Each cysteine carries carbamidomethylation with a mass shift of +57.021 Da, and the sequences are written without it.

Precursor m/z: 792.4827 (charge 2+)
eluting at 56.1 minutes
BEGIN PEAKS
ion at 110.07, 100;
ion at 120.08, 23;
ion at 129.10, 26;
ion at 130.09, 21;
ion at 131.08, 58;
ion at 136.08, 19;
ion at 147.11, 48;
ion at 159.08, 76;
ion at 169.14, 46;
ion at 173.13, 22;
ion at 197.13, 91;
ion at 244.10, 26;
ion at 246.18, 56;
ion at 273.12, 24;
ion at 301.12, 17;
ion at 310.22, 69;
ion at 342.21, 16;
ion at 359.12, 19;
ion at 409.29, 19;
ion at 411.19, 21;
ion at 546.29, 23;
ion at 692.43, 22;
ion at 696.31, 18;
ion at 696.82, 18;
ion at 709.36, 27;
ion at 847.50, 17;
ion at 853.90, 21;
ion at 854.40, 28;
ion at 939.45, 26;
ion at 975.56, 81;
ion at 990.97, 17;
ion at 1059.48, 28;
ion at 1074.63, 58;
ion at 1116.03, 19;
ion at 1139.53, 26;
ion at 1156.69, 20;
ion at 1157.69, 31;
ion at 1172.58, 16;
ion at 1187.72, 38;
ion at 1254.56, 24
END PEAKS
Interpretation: SIPVIVGATNATSLIK, 0.90
Mods: none; Precursor error: +13.5 ppm; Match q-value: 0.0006; Protein: Pyruvate kinase (pyk, A0A2R8A0K1); Taxon: Carnobacterium divergens
Peak labels:
y10	975.56
int IPV	310.22
y11	1074.63
y1	147.11
y12	1187.72
y1-H2O	129.10
a2	173.13
y14^2	692.43
y1-NH3	130.09
int PVIV	409.29
y8	847.50

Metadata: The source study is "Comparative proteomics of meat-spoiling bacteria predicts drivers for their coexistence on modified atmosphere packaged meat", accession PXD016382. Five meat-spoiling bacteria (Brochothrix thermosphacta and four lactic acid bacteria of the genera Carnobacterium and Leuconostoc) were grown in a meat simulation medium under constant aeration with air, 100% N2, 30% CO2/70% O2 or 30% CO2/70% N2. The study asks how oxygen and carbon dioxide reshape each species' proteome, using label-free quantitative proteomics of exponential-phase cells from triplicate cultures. Sample conditions: material: bacterial cells; medium: meat simulation medium; time: exponential growth phase. Peptides were produced with trypsin as the protease. For these measurements the instrument was Q Exactive HF-X and fragmentation was done by HCD.